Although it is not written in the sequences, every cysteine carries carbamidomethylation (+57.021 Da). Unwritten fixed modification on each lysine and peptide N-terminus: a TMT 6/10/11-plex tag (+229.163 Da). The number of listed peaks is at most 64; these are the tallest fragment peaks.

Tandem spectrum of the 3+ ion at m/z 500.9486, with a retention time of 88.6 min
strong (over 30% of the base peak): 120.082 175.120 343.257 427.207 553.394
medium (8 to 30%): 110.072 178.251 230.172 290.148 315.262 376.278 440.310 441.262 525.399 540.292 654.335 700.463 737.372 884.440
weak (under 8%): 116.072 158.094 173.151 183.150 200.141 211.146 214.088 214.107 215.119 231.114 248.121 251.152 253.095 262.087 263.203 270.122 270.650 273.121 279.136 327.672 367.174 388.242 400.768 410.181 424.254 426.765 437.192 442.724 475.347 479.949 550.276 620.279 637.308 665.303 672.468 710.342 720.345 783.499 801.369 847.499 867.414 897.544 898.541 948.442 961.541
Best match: IPIFM[Oxidation]NIHDR 0.99
Mods: oxidation on M5
Explained intensity: 83%
Organism: Desulfitobacterium hafniense
Observed mass: 1499.824 Da
Order taken from the database: none
Labelled peaks: 110.072 (H immonium), 120.082 (F immonium), 158.094 (y1-NH3), 175.120 (y1), 183.150 (PI-CO internal), 211.146 (PI internal), 214.107 (y3(2+)), 230.172 (intact tag), 251.152 (IH internal), 253.095 (HD internal), 262.087 (M[Oxidation]N internal), 270.650 (y4(2+)), 273.121 (y2-NH3), 290.148 (y2), 315.262 (a1), 327.672 (y5(2+)), 343.257 (b1), 410.181 (y3-NH3), 427.207 (y3), 440.310 (b2), 525.399 (a3), 540.292 (y4), 553.394 (b3), 637.308 (y5-NH3), 654.335 (y5), 672.468 (a4), 700.463 (b4), 737.372 (y6-CH4SO), 783.499 (b5-CH4SO), 801.369 (y6), 847.499 (b5), 884.440 (y7-CH4SO), 897.544 (b6-CH4SO), 948.442 (y7), 961.541 (b6)

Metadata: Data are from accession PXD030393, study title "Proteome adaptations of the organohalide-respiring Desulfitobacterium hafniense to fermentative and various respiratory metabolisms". Taxon: Desulfitobacterium hafniense DCB-2. Digested with trypsin. Spectra from Orbitrap Fusion Lumos, fragmentation method HCD.